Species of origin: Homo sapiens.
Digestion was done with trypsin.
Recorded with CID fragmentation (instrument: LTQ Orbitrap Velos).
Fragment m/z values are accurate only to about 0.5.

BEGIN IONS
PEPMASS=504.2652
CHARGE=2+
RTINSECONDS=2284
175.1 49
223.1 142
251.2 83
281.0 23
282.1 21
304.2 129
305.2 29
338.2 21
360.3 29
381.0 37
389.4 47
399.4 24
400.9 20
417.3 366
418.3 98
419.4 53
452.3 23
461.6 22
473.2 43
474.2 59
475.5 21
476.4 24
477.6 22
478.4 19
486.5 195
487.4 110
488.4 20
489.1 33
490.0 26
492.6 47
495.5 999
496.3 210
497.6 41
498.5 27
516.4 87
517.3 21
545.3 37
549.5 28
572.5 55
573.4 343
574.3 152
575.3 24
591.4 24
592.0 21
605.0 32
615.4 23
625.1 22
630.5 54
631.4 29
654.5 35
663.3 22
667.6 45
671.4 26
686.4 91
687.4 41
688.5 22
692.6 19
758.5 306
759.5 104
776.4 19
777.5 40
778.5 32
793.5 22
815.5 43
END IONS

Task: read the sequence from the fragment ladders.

Taking the precursor at m/z 504.2652 with its charge of 2+, we get a neutral mass of 1006.516 Da.

y fragments, read from the C-terminus, starting with one water and one proton (19.018):
y1 175.1: +156.1 = R
y2 304.2: +129.1 = E
y3 417.3: +113.1 = L/I
y4 516.4: +99.1 = V
y5 630.5: +114.1 = N
y6 777.5: +147.0 = F
Last y ion to MH+: 230.0 = perhaps D + D, or E + T, or M + V (order unknown)

So far the sequence reads {230.0}FNVLER, with masses in place of the unread parts. Leu and Ile weigh the same, so both are written L.

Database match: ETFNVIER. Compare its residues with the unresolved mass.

The gap of 230.0 is ET, calculated 230.090.
Peptide mass: 1006.508 Da (calculated).

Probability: 99%
Identified fragments: 175.1 is y1; 304.2 is y2; 360.3 is b3-H2O; 399.4 is y3-H2O; 417.3 is y3; 418.3 is y3 iso1; 474.2 is b4-H2O; 495.5 is parent-H2O++; 516.4 is y4; 517.3 is y4 iso1; 573.4 is b5-H2O; 591.4 is b5; 630.5 is y5; 631.4 is y5 iso1; 686.4 is b6-H2O; 777.5 is y6; 815.5 is b7-H2O